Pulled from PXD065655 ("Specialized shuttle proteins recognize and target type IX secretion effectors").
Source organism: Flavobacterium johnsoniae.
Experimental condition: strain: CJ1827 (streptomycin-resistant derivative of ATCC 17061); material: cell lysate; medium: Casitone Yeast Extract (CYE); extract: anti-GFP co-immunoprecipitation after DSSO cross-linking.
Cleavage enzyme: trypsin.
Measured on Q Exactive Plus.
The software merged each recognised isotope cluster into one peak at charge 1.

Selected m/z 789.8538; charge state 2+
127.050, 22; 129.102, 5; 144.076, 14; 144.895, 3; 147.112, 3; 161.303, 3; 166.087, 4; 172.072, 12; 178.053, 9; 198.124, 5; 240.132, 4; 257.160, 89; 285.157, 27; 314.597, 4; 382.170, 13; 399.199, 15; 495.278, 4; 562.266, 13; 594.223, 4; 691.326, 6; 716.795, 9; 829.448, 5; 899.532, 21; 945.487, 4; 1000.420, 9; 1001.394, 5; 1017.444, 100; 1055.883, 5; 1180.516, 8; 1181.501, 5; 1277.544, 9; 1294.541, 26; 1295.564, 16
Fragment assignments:
y1	147.112
y6	691.326
y9	1017.444
y10	1180.516
y11	1294.541
b1	172.072
b2	285.157
b3	399.199
b4	562.266
y1-18	129.102
y9-17	1000.420
y11-17	1277.544
b3-17	382.170
a1	144.076
a2	257.160
Proposed peptide: [+57.0215]-NINYPNDSEDNVK
Assignment confidence: 0.85
Other contenders: none close
Formula: C65H99N19O27 | Mass error: -1.7 ppm | Share of listed intensity explained: 73% | Bonds covered: 6 of 12 | Measured neutral mass: 1577.693 Da